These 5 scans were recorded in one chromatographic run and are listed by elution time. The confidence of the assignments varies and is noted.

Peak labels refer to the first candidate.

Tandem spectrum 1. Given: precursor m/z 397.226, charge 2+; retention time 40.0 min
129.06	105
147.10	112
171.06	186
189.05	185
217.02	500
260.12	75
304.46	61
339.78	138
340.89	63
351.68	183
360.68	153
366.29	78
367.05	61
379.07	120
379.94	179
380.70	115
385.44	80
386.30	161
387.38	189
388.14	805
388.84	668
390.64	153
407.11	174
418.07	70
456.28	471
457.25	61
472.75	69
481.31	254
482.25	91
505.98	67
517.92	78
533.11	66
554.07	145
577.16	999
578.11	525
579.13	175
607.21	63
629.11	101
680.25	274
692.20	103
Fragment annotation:
  129.06 y1-H2O
  147.10 y1
  189.05 a2
  217.02 b2
  260.12 y2
  388.14 precursor-H2O(2+)
  407.11 y3
  577.16 y5
  629.11 b6-H2O
  692.20 y6
Best hit: TDGLFLK, probability 70%

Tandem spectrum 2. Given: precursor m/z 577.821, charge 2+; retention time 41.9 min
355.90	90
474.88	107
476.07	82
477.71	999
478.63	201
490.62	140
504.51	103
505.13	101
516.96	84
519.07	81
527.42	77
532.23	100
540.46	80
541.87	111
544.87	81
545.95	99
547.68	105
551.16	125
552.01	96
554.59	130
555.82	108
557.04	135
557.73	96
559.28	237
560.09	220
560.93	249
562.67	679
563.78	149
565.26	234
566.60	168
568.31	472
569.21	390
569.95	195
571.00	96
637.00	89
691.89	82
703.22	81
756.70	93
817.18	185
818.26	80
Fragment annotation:
  477.71 y8(2+)
Best hit: SLHDAIMIVR, probability 40%

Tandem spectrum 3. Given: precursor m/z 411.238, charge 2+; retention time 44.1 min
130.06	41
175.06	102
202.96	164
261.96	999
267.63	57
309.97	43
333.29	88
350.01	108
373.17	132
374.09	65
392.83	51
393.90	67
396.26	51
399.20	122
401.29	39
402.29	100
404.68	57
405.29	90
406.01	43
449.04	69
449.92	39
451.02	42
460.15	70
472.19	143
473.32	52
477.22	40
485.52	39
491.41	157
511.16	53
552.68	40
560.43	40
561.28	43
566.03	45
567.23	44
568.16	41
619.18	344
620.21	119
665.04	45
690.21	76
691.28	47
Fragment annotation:
  175.06 y1 or a2
  202.96 b2
  350.01 b3
  373.17 y3
  402.29 precursor-H2O(2+)
  449.04 b4
  472.19 y4
  473.32 y4 iso1
  619.18 y5
  620.21 y5 iso1
  690.21 y6
Best hit: MAFVVVR, probability 85%

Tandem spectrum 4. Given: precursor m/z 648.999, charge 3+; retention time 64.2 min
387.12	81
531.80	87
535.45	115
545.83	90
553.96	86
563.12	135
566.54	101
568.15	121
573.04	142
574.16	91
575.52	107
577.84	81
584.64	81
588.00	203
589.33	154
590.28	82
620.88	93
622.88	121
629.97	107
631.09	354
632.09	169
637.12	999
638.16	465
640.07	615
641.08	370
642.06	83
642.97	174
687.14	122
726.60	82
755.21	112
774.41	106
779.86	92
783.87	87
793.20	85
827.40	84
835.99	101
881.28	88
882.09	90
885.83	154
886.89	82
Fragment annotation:
  387.12 y3
  573.04 y4
  642.97 precursor-H2O(3+)
  687.14 y5
  726.60 y12(2+)
  774.41 y6 or y13-H2O(2+)
  779.86 b13(2+)
  885.83 b15(2+)
Best hit: LEHLEEAFTTSNWIVR, probability 85%

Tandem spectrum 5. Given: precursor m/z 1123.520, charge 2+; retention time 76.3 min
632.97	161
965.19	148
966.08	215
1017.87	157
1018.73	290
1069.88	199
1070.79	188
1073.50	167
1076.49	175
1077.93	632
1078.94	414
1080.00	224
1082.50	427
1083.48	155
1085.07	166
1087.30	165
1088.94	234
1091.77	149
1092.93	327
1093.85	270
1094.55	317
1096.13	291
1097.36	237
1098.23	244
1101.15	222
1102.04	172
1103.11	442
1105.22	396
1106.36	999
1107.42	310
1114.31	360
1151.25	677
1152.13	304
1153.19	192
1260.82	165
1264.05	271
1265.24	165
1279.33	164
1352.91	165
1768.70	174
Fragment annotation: none
Best hit: no reliable match

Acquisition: Proteolysis: trypsin. Precursors were fragmented using CID. Fragment masses are of low resolution, good to about 0.5 m/z.